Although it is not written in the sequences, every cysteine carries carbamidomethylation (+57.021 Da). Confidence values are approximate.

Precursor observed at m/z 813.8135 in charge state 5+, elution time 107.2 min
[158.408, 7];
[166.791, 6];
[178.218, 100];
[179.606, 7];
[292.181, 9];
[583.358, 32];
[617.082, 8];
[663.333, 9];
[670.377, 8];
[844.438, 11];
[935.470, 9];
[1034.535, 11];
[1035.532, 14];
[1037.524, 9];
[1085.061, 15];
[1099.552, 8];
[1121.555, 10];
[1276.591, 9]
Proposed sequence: LVEWHQLDVSSFLDQVTGFLGEHGQLDGLSSSPPK[GG]K
Confidence: weak
Other possibilities: LVEWHQLDVSSFLDQVTGFLGEHGQLDGLSSSPPKK[GG] (very weak)
Neutral mass: 4064.031 Da
Peak annotations (top candidate):
- y4, 583.358
- y4(2+), 292.181
- y5, 670.377
- y7, 844.438
- y19(2+), 1034.535
- y20(2+), 1085.061

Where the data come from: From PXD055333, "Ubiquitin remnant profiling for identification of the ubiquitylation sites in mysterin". Source organism: Homo sapiens. For digestion, trypsin was used. The measurements used Orbitrap Fusion Lumos as the mass spectrometer and HCD for fragmentation.